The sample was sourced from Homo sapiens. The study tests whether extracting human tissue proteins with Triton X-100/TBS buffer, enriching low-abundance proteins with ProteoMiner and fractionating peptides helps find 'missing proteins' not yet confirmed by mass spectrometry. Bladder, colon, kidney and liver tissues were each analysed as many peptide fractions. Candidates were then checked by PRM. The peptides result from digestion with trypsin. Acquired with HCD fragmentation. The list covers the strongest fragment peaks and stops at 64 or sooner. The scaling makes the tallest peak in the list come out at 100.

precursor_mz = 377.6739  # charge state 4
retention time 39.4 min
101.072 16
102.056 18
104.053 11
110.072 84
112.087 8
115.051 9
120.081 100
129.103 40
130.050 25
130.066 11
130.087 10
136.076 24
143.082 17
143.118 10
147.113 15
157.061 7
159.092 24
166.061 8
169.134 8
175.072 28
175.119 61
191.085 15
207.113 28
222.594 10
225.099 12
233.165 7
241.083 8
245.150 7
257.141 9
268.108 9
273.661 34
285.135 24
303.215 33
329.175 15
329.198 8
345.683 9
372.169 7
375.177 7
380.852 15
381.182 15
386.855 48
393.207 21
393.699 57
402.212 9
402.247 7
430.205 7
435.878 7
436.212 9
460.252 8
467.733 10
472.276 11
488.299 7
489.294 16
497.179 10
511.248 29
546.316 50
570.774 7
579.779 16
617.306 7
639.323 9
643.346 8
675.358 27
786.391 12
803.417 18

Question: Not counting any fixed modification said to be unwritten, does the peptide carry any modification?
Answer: No.

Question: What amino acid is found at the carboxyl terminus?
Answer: It is arginine (R).

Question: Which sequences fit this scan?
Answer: DSFHSMQEGWKR
Chance of being right: 99%

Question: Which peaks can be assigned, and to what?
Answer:
imm Q 101.072
imm E 102.056
imm M 104.053
imm H 110.072
imm R-NH3 112.087
imm F 120.081
imm W 159.092
a2 175.072
y1 175.119
HS internal 225.099
y3²⁺ 245.150
FH-CO internal 257.141
y4²⁺ 273.661
FH internal 285.135
y2 303.215
y5-H2O²⁺ 329.175
SFH internal 372.169
y9³⁺ 386.855
y6-H2O²⁺ 393.207
y6-NH3²⁺ 393.699
y6²⁺ 402.212
y10³⁺ 435.878
y10³⁺ isotope 436.212
y7²⁺ 467.733
y3 489.294
y8²⁺ 511.248
y4 546.316
y9-H2O²⁺ 570.774
y9²⁺ 579.779
y5 675.358
y6-NH3 786.391
y6 803.417

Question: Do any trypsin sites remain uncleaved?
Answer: After K11; 1 in total.

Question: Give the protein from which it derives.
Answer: Mitogen-activated protein kinase kinase kinase 11 (MAP3K11, Q16584), residues 390 to 401.